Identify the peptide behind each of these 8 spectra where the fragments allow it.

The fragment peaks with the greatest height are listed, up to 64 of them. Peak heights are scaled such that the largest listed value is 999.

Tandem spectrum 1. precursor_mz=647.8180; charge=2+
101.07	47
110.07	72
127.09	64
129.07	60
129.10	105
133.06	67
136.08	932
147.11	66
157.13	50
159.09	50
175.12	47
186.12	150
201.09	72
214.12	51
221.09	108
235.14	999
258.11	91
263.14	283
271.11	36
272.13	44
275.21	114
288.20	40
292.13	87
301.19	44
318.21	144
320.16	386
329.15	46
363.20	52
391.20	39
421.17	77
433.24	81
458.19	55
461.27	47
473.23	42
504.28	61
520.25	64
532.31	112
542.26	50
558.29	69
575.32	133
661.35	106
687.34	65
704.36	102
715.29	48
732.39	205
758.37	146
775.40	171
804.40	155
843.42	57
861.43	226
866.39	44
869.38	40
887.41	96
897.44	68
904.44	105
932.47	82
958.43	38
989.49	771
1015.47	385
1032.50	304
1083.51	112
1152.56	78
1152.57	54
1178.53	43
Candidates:
1. VYGAEAEAADK[Carbamyl]K 90%
Precursor neutral mass: 1293.621 Da
Peak identities: 101.07 int GA-CO | 129.07 int GA | 129.10 y1-H2O | 136.08 imm(Y) | 147.11 y1 | 201.09 int AE | 221.09 int YG | 235.14 a2 | 258.11 int GAE | 263.14 b2 | 272.13 int AEA | 292.13 int YGA | 301.19 y2-NH3 | 318.21 y2 | 320.16 b3 | 329.15 int GAEA | 363.20 a4 | 391.20 b4 | 421.17 int YGAE | 433.24 y3 | 504.28 y4 | 558.29 y5-NH3 | 575.32 y5 | 687.34 y6-NH3 | 704.36 y6 | 758.37 y7-NH3 | 775.40 y7 | 887.41 y8-NH3 | 904.44 y8 | 1015.47 y10-NH3 | 1032.50 y10 | 1178.53 y11-NH3

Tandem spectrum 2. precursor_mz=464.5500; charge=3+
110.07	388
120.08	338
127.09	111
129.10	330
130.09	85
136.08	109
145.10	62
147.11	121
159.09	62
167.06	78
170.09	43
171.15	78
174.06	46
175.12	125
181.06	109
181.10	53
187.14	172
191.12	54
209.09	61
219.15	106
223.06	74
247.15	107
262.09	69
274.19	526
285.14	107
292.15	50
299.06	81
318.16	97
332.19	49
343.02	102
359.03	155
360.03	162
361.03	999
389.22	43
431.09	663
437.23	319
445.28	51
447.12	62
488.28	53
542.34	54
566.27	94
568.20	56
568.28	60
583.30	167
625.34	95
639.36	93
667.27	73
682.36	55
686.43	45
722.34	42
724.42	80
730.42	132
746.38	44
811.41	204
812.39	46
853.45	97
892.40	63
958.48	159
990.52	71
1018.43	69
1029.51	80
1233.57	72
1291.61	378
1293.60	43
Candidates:
1. NM[Oxidation]TAFGN[Deamidated]GHIANK 90%
Precursor neutral mass: 1390.628 Da
Peak identities: 110.07 imm(H) | 120.08 imm(F) | 129.10 y1-H2O | 130.09 y1-NH3 | 147.11 y1 | 262.09 b2 | 332.19 y3 | 445.28 y4 | 639.36 y6 | 811.41 y8 | 958.48 y9 | 1029.51 y10

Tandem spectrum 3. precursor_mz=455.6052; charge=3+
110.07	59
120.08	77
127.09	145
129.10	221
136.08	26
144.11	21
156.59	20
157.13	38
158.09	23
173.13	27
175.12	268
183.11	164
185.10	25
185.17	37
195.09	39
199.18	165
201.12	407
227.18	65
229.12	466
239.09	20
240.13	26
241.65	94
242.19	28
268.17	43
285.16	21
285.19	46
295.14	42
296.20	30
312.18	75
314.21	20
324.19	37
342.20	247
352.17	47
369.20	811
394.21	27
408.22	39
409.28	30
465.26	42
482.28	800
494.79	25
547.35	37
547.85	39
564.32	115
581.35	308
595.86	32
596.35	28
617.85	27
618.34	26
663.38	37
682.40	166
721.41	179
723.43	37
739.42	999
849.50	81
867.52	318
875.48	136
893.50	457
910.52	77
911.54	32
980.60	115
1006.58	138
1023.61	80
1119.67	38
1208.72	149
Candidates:
1. LDLLK[Carbamyl]GTVIGHR 90%
Precursor neutral mass: 1363.794 Da
Peak identities: 110.07 imm(H) | 156.59 y2^2 | 158.09 y1-NH3 | 175.12 y1 | 185.10 y3^2 | 195.09 int GH | 199.18 int LL-CO | 201.12 a2 | 227.18 int LL | 229.12 b2 | 241.65 y4^2 | 285.19 int LK[Carbamyl] | 312.18 y2 | 314.21 a3 | 324.19 b3-H2O | 342.20 b3 | 352.17 y3-NH3 | 369.20 y3 | 465.26 y4-NH3 | 482.28 y4 | 581.35 y5 | 595.86 b11^2 | 617.85 y11-NH3^2 | 682.40 y6 | 721.41 y7-H2O | 739.42 y7 | 893.50 y8-NH3 | 910.52 y8 | 1006.58 y9-NH3 | 1023.61 y9 | 1119.67 y10-NH3

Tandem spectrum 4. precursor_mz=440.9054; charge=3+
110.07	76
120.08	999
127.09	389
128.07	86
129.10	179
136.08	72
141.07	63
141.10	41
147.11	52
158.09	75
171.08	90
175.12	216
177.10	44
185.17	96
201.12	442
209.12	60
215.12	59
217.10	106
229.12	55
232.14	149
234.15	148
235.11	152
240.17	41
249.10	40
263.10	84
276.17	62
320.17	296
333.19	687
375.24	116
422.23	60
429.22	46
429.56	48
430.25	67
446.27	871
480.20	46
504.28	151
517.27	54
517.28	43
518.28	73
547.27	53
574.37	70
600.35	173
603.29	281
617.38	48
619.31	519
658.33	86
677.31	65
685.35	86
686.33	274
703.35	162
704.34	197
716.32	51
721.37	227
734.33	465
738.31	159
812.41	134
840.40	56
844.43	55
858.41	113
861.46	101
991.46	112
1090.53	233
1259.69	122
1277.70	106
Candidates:
1. RYPEGTK[Carbamyl]LTGR 90%
Precursor neutral mass: 1319.694 Da
Peak identities: 136.08 imm(Y) | 158.09 y1-NH3 | 175.12 y1 | 209.12 b3^2 | 215.12 y2-NH3 | 232.14 y2 | 320.17 b2 | 333.19 y3 | 429.22 b7-H2O^2 | 446.27 y4 | 600.35 y5-NH3 | 603.29 b5 | 617.38 y5 | 686.33 b6-H2O | 704.34 b6 | 858.41 b7-NH3

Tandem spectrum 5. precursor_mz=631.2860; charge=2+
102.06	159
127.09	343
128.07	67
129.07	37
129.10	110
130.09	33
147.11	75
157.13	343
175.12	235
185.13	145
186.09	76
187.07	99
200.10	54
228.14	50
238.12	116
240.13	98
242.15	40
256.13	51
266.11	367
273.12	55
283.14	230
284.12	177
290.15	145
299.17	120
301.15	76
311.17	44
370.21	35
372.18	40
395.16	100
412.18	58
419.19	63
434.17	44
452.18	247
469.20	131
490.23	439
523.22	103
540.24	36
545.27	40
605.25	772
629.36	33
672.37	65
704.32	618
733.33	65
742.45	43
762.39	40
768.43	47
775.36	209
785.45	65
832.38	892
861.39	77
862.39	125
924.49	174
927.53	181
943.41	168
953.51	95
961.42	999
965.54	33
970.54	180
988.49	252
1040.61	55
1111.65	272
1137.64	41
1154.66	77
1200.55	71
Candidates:
1. EK[Carbamyl]EGAVDAEDR 85%
2. [Carbamyl]-EKEGAVDAEDR 5%
Same sequence; the site is what is uncertain.
Precursor neutral mass: 1260.557 Da
Peak identities for the first candidate: 102.06 a1 | 129.07 int GA | 175.12 y1 | 187.07 int EG | 228.14 int GAV | 273.12 y2-NH3 | 283.14 b2-H2O | 284.12 b2-NH3 | 290.15 y2 | 301.15 b2 | 412.18 b3-H2O | 419.19 y3 | 469.20 b4-H2O | 490.23 y4 | 540.24 b5-H2O | 605.25 y5 | 704.32 y6 | 775.36 y7 | 832.38 y8 | 943.41 y9-H2O | 961.42 y9

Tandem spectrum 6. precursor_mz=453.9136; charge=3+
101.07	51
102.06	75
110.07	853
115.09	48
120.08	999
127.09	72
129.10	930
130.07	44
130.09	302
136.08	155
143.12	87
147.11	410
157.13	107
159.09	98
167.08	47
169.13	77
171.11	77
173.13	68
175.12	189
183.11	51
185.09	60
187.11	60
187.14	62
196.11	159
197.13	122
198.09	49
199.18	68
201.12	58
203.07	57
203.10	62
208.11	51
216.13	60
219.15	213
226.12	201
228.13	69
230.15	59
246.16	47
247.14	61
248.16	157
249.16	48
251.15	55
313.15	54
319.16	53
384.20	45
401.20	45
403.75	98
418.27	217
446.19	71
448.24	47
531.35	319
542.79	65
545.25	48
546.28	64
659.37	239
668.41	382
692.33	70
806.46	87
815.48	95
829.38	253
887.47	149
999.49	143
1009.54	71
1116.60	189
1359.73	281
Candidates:
1. [Formyl]-SKSDVFHLGLTK 70%
2. S[Formyl]KSDVFHLGLTK 15%
Same sequence; the site is what is uncertain.
Precursor neutral mass: 1358.719 Da
Peak identities for the first candidate: 110.07 imm(H) | 120.08 imm(F) | 129.10 y1-H2O | 130.09 y1-NH3 | 143.12 int LG-CO | 147.11 y1 | 171.11 int LG | 201.12 y4-NH3^2 | 203.07 int SD | 216.13 a2 | 219.15 int VF-CO | 226.12 b2-H2O | 230.15 y2-H2O | 247.14 int VF | 248.16 y2 | 251.15 int HL | 313.15 b3-H2O | 384.20 int VFH | 418.27 y4 | 446.19 b4 | 448.24 parent-NH3^3 | 531.35 y5 | 545.25 b5 | 668.41 y6 | 692.33 b6 | 815.48 y7 | 829.38 b7 | 999.49 b9 | 1116.60 y10 | 1359.73 parent

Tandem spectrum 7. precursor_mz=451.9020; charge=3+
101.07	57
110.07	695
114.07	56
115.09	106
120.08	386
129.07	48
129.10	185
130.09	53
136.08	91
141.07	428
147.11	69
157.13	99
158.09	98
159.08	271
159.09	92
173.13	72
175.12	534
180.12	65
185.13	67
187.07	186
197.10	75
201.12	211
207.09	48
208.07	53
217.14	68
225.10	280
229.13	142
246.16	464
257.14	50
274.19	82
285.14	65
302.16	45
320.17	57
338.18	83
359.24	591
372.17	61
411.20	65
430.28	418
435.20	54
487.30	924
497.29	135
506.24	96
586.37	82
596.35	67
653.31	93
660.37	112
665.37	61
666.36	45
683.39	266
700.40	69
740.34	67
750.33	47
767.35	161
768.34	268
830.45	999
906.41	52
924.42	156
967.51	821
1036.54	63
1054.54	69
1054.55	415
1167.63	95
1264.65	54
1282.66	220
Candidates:
1. ADLSHFN[Ammonia-loss]VGAIAR 75%
Precursor neutral mass: 1352.684 Da
Peak identities: 101.07 int GA-CO | 110.07 imm(H) | 120.08 imm(F) | 129.07 int GA | 157.13 int AI-CO | 158.09 y1-NH3 | 159.08 a2 | 173.13 int LS-CO | 175.12 y1 | 180.12 y3^2 | 185.13 int AI | 187.07 b2 | 197.10 int SH-CO | 201.12 int LS | 207.09 int SH-H2O | 225.10 int SH | 229.13 y2-NH3 | 246.16 y2 | 257.14 int HF-CO | 285.14 int HF | 320.17 int LSH-H2O | 338.18 int LSH | 359.24 y3 | 372.17 int SHF | 430.28 y4 | 487.30 y5 | 506.24 b5-H2O | 586.37 y6 | 653.31 b6-H2O | 666.36 y7-NH3 | 683.39 y7 | 740.34 a7 | 768.34 b7 | 830.45 y8 | 906.41 b9-H2O | 924.42 b9 | 967.51 y9 | 1036.54 y10-H2O | 1054.55 y10 | 1167.63 y11 | 1264.65 y12-H2O | 1282.66 y12

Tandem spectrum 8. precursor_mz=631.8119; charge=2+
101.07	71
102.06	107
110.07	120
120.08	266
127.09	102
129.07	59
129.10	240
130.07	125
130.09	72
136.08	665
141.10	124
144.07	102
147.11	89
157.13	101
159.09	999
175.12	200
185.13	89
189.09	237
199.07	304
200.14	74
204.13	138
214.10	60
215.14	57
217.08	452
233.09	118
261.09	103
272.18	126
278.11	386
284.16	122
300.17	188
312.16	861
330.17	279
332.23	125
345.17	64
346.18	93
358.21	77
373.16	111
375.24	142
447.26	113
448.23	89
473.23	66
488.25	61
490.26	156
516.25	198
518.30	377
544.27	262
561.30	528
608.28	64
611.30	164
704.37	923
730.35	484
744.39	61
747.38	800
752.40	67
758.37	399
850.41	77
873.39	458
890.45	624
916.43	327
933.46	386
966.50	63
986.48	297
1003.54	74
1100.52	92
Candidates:
1. DTLWWADK[Carbamyl]GK 90%
Precursor neutral mass: 1261.609 Da
Peak identities: 129.10 y1-H2O | 130.09 y1-NH3 | 147.11 y1 | 159.09 imm(W) | 189.09 a2 | 199.07 b2-H2O | 204.13 y2 | 215.14 int TL | 217.08 b2 | 272.18 int LW-CO | 300.17 int LW | 312.16 b3-H2O | 330.17 b3 | 345.17 int WW-CO | 358.21 y3-NH3 | 373.16 int WW | 375.24 y3 | 473.23 y4-NH3 | 488.25 a4 | 490.26 y4 | 516.25 b4 | 544.27 y5-NH3 | 561.30 y5 | 730.35 y6-NH3 | 747.38 y6 | 916.43 y7-NH3 | 933.46 y7

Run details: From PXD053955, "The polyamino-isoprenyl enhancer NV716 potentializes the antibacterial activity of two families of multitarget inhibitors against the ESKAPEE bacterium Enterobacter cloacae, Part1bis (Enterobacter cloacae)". The biological material was derived from Enterobacter cloacae. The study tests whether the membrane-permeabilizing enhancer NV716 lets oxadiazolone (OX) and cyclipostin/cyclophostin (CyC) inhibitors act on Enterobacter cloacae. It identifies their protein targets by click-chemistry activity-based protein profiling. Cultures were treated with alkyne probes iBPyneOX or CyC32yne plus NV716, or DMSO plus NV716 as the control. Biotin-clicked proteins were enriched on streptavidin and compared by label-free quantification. The peptides come from proteins digested with trypsin. Mass spectrometer used: Q Exactive Plus. Processing: isotope clusters collapsed and converted to charge 1; other peaks left as measured.